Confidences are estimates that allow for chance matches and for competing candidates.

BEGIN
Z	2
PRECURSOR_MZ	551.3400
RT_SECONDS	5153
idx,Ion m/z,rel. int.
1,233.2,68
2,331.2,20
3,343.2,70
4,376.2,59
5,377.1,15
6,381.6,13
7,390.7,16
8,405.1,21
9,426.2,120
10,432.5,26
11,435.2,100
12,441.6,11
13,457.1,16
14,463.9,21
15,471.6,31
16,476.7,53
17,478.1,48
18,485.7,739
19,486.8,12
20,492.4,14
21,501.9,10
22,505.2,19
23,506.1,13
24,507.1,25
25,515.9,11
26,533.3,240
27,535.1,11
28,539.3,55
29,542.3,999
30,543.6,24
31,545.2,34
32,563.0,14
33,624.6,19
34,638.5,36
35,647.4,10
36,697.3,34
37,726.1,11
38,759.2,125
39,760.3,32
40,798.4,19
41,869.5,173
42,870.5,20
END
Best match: [+229.1629]-LPVGTTATL
Assignment confidence: almost certain
Not ruled out: none
PTMs: a TMT 6/10/11-plex tag on the N-terminus; Theoretical neutral mass: 1100.6644 Da; Precursor error: +0.9 ppm; Backbone bonds with an ion: 4 of 8; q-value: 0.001; Protein: Very-long-chain enoyl-CoA reductase (TECR, Q9NZ01); Location: 68-76; Species: Homo sapiens; Stretches of unproven order: P2-V3, G4-T5, T6-A7, T8-L9
Peak assignments:
542.3	prec-18^2+
869.5	b7
759.2	y8
343.2	b1
233.2	y2
539.3	b3
545.2	y6-18
697.3	b5
760.3	y8 13C
405.1	y4
870.5	b7 13C

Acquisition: Sample source (organism): Homo sapiens. Experimental condition: strain: WM3918; material: melanoma cells; genotype: CRKL overexpression; extract: anti-V5 immunoprecipitation; multiplexed groups: V5-tagged CRKL bait (6 replicates) and untagged CRKL control (5 replicates). Peptides were produced with trypsin as the protease. Mass spectrometer Orbitrap Fusion Lumos, fragmentation CID. Fragment masses are of low resolution, good to about 0.5 m/z.